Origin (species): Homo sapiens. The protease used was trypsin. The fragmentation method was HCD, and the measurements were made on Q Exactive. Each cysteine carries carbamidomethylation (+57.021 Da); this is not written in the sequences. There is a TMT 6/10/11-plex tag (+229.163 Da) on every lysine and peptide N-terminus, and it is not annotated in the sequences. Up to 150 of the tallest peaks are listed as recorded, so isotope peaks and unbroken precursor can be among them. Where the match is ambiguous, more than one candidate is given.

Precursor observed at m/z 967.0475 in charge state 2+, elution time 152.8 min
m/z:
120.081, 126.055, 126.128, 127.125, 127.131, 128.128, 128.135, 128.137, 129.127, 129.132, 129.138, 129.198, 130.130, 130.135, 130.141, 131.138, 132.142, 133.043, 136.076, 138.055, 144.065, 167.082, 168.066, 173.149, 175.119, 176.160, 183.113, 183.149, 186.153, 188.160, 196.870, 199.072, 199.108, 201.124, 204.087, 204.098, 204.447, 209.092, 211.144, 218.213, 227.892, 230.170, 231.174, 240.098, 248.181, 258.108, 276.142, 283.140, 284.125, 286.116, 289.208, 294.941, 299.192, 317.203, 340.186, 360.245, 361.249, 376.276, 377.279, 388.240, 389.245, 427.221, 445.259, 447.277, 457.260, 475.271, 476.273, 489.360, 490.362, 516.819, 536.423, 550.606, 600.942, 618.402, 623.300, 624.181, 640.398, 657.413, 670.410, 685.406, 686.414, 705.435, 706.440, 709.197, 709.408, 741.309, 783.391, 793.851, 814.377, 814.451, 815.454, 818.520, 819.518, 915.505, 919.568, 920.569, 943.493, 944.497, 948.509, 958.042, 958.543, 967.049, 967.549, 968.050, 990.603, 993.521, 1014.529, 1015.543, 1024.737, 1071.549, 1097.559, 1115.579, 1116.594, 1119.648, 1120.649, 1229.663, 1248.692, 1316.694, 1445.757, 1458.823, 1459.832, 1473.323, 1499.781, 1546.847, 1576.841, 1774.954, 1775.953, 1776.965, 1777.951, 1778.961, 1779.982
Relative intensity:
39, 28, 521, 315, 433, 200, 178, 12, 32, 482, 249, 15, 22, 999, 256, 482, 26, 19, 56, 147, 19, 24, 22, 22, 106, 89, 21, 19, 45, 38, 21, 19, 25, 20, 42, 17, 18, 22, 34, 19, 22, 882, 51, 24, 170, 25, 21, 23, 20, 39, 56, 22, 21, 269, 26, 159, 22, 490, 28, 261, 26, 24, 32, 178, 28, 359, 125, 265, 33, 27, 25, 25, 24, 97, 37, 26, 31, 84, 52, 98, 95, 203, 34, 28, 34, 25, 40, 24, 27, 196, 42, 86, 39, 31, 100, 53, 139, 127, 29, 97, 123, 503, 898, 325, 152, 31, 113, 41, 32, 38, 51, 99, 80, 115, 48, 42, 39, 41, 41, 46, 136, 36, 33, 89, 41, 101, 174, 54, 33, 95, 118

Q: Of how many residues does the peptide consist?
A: Residues: 14.

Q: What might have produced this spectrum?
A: SASPLEEATLSELK
Posterior probability: 0.99
Close rivals: none

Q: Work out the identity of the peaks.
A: 376.276 [y1]; 489.360 [y2]; 618.402 [y3]; 705.435 [y4]; 818.520 [y5]; 919.568 [y6]; 990.603 [y7]; 1119.648 [y8]; 1248.692 [y9]; 1458.823 [y11]; 317.203 [b1]; 388.240 [b2]; 475.271 [b3]; 685.406 [b5]; 814.451 [b6]; 943.493 [b7]; 1014.529 [b8]; 1115.579 [b9]; 457.260 [b3-H2O]; 1097.559 [b9-H2O]; 289.208 [a1]; 360.245 [a2]; 447.277 [a3]; 657.413 [a5]; 915.505 [a7]; 958.042 [prec-H2O²⁺]; 967.049 [prec²⁺]; 183.113 [internal-LS-H2O]; 183.149 [internal-PL-CO]; 201.124 [internal-LS]; 211.144 [internal-PL]; 340.186 [internal-PLE]; 427.221 [internal-SPLE]; 230.170 [cleaved tag]; 126.128 [reporter]; 127.125 [reporter]; 127.131 [reporter]; 128.128 [reporter]; 128.135 [reporter]; 128.137 [reporter]; 129.127 [reporter]; 129.132 [reporter]; 129.138 [reporter]; 130.130 [reporter]; 130.135 [reporter]; 130.141 [reporter]; 131.138 [reporter]; 132.142 [reporter isotope]; 231.174 [cleaved tag isotope]; 361.249 [a2 isotope]; 377.279 [y1 isotope]; 389.245 [b2 isotope]; 476.273 [b3 isotope]; 490.362 [y2 isotope]; 706.440 [y4 isotope]; 815.454 [b6 isotope]; 819.518 [y5 isotope]; 920.569 [y6 isotope]; 944.497 [b7 isotope]; 958.543 [prec-H2O²⁺ isotope]; 967.549 [prec²⁺ isotope]; 968.050 [prec²⁺ 2nd isotope]; 1120.649 [y8 isotope]

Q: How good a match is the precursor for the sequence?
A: With a calculated m/z of 967.0483, the error comes to -0.9 ppm.

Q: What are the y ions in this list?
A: y1, y2, y3, y4, y5, y6, y7, y8, y9 and y11.

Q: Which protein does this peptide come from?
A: ATP synthase peripheral stalk subunit OSCP, mitochondrial (ATP5PO, P48047), residues 145 to 158.